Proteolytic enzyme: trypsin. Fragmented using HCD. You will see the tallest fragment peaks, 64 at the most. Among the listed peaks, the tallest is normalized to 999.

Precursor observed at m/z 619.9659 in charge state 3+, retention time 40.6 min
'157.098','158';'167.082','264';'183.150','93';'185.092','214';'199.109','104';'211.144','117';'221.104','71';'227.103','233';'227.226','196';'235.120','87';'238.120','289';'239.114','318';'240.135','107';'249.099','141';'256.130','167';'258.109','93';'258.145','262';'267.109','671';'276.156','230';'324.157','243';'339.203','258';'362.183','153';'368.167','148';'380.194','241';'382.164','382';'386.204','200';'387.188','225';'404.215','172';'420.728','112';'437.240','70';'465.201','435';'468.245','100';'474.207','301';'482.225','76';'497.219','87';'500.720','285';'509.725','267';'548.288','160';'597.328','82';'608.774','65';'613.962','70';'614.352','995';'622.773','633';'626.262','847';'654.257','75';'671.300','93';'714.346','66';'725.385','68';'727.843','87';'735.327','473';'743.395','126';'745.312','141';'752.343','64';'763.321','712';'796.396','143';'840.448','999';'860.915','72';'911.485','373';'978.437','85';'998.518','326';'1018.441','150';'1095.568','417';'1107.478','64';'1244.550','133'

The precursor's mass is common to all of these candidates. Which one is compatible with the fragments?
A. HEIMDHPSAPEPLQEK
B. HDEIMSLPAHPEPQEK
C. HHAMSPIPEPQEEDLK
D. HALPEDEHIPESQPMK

Chosen: A (HEIMDHPSAPEPLQEK).

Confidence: almost certain
Explained peaks:
y2: 276.156
y3: 404.215
y5: 614.352
y6: 743.395
y7: 840.448
y7(2+): 420.728
y8: 911.485
y9: 998.518
y10: 1095.568
y10(2+): 548.288
y14(2+): 796.396
y15(2+): 860.915
b2: 267.109
b3: 380.194
b5: 626.262
b6: 763.321
b6(2+): 382.164
b8(2+): 474.207
b9: 1018.441
b9(2+): 509.725
b11: 1244.550
b11(2+): 622.773
b12(2+): 671.300
b13(2+): 727.843
y2-H2O: 258.145
y3-H2O: 386.204
y3-NH3: 387.188
y5-NH3: 597.328
y6-H2O: 725.385
b2-H2O: 249.099
b3-H2O: 362.183
b6-H2O: 745.312
b8-H2O(2+): 465.201
b9-H2O(2+): 500.720
a2: 239.114
a6: 735.327
prec-H2O(3+): 613.962
internal PS-CO: 157.098
internal PS-H2O: 167.082
internal PL-CO: 183.150
internal PS: 185.092
internal PE-CO: 199.109
internal PL: 211.144
internal PE: 227.103
internal HP: 235.120
internal PSA-H2O: 238.120
internal PSA: 256.130
internal QE: 258.109
internal PEP: 324.157
internal PLQ: 339.203
internal PEPL: 437.240
internal EPLQ: 468.245
internal PSAPE: 482.225
internal IMDH: 497.219